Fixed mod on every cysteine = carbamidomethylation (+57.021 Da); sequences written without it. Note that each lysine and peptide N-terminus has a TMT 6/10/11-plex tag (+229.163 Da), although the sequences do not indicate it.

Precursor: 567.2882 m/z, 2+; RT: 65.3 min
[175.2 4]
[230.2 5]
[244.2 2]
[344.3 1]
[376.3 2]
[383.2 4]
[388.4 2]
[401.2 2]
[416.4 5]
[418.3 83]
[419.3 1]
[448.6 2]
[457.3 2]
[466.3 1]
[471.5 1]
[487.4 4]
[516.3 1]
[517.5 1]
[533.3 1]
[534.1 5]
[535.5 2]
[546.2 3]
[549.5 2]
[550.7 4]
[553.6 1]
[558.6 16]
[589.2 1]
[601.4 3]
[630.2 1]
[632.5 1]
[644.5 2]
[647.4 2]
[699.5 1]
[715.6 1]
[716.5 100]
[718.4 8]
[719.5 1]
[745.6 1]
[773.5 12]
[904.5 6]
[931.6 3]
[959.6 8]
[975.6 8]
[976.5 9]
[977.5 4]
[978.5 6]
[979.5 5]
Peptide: WANDGWR
Estimated probability: 0.99
Could also be: -
Modifications: only the fixed ones; Formula: C49[13C]4H73N14[15N]O13; Precursor error: +0.1 ppm; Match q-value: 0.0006; Species: Homo sapiens; Order not fixed by the main ion series: none
Peak identities: 175.2 = y1, 418.3 = y3, 718.4 = y6, 416.4 = b1, 487.4 = b2, 601.4 = b3, 716.5 = b4, 773.5 = b5, 959.6 = b6, 931.6 = a6, 558.6 = precursor-18(2+), 419.3 = y3 M+1, 719.5 = y6 M+1

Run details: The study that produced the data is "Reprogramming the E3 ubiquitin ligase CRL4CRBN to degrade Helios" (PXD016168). Taxonomy: Homo sapiens. Recorded for this sample: run type: fraction series; strain: Jurkat; material: cells; health: T-cell acute lymphoblastic leukemia cell line; time: 4 hours; tmt channels: vehicle (DMSO) x3, ALV1 1 µM, ALV2 1 µM; fraction: 13. Digestion was done with trypsin. Fragment spectra were generated by CID and measured on Orbitrap Fusion Lumos. Low-resolution MS/MS; allow 0.5 m/z on fragment masses.